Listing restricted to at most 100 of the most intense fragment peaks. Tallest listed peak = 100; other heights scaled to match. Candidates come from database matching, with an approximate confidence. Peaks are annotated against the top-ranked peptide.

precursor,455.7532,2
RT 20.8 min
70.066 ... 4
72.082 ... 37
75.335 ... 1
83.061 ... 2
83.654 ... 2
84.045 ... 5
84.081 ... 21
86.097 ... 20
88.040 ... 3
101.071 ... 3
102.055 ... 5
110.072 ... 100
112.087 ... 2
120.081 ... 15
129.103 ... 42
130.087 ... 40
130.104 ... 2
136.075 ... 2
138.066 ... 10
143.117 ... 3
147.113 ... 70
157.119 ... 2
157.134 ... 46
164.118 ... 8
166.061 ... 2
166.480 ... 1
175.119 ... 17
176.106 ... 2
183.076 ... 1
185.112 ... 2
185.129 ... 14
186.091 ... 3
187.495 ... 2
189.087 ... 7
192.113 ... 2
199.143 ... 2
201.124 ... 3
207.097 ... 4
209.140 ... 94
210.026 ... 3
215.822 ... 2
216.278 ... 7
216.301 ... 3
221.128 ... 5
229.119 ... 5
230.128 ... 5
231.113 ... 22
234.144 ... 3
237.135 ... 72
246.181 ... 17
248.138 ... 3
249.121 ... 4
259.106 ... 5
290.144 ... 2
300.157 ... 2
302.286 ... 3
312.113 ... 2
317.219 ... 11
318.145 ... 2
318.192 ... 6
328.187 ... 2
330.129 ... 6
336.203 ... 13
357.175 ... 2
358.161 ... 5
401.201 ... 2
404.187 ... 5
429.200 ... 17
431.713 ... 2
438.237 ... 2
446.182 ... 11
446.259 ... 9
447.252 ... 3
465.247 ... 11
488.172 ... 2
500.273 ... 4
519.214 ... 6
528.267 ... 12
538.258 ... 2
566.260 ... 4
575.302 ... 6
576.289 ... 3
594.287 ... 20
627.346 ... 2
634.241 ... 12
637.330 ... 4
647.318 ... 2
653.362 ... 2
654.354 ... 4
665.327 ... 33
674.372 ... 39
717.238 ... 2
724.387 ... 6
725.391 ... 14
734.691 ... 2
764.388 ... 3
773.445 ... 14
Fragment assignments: 147.11 [y1 +K]; 246.18 [y2 +V]; 317.22 [y3 +A]; 446.26 [y4 +E]; 575.30 [y5 +E]; 674.37 [y6 +V]; 773.45 [y7 +V]; 237.14 [b2 +HV]; 336.20 [b3 +V]; 465.25 [b4 +E]; 594.29 [b5 +E]; 665.33 [b6 +A]; 764.39 [b7 +V]; 129.10 [y1-18]; 130.09 [y1-17]; 318.19 [b3-18]; 647.32 [b6-18]; 209.14 [a2]; 637.33 [a6]; 199.14 [VV internal]; 201.12 [VE-28 internal]; 229.12 [VE internal]; 300.16 [EAV internal]; 328.19 [VVE internal]; 330.13 [EEA internal]; 358.16 [VEE internal]; 429.20 [VEEA internal]; 72.08 [immonium V]; 84.05 [immonium E-18]; 84.08 [immonium K-17]; 102.06 [immonium E]; 110.07 [immonium H]; 130.10 [y1-18 isotope]
Assignment: HVVEEAVK, very strong
Modified residues: none
Molecular formula: C40H67N11O13
Calculated mass: 909.4920 Da
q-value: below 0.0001
Observed mass: 909.492 Da
Order not fixed by the main ion series: none

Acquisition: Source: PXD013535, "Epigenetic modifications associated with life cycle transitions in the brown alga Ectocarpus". Material from Ectocarpus siliculosus was analysed. Sample details: strain: Ec32; material: histones from isolated nuclei; extract: acid-extracted histones, SDS-PAGE gel band, protease digest. enzyme=trypsin. Spectra were recorded on Q Exactive HF-X using HCD fragmentation.